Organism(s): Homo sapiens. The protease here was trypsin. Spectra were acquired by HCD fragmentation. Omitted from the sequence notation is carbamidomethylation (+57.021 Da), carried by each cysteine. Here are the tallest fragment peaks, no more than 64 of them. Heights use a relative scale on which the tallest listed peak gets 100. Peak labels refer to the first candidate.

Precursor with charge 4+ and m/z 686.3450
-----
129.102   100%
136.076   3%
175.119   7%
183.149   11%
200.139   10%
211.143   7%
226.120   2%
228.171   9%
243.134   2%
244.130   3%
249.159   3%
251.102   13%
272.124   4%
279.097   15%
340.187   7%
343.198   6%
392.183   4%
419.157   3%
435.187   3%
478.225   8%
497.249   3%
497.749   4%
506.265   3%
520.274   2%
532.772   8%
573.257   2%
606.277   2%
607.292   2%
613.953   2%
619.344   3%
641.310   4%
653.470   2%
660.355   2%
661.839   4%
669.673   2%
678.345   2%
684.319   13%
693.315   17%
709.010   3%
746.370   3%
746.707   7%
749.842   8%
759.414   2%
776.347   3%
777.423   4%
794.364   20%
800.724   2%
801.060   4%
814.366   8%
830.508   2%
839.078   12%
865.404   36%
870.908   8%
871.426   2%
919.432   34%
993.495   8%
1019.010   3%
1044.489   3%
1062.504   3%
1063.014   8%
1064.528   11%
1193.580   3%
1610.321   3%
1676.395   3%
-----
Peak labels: [(175.119, "y1 +R"), (478.225, "y4 +SSE"), (606.277, "y5 +Q"), (693.315, "y6 +S"), (794.364, "y7 +T"), (865.404, "y8 +A"), (993.495, "y9 +K"), (497.249, "y9^2"), (1064.528, "y10 +A"), (532.772, "y10^2"), (1193.580, "y11 +E"), (684.319, "y13^2 +SS"), (749.842, "y14^2 +M"), (814.366, "y15^2 +E"), (870.908, "y16^2 +L"), (919.432, "y17^2 +P"), (1019.010, "y19^2 +AK"), (1062.504, "y20^2 +S"), (746.370, "y21^3 +I"), (800.724, "y22^3 +Y"), (839.078, "y23^3 +D"), (228.171, "b2 +VK"), (343.198, "b3 +D"), (506.265, "b4 +Y"), (619.344, "b5 +I"), (777.423, "b7 +SA"), (776.347, "y7-H2O"), (211.143, "b2-NH3"), (759.414, "b7-H2O"), (200.139, "int AK"), (243.134, "int LE"), (244.130, "int KD"), (251.102, "int DY-CO"), (279.097, "int DY"), (340.187, "int PLE"), (392.183, "int DYI"), (520.274, "int KDYI"), (136.076, "imm. Y"), (497.749, "y9^2 M+1"), (746.707, "y21^3 M+1"), (801.060, "y22^3 M+1")]
Rank 1: VKDYISAKPLEMSSEAKATSQSSER (99%)
Formula: C115H192N32O43S
Calculated monoisotopic mass: 2741.3542 Da
Share of listed intensity explained: 66%
Organism: Homo sapiens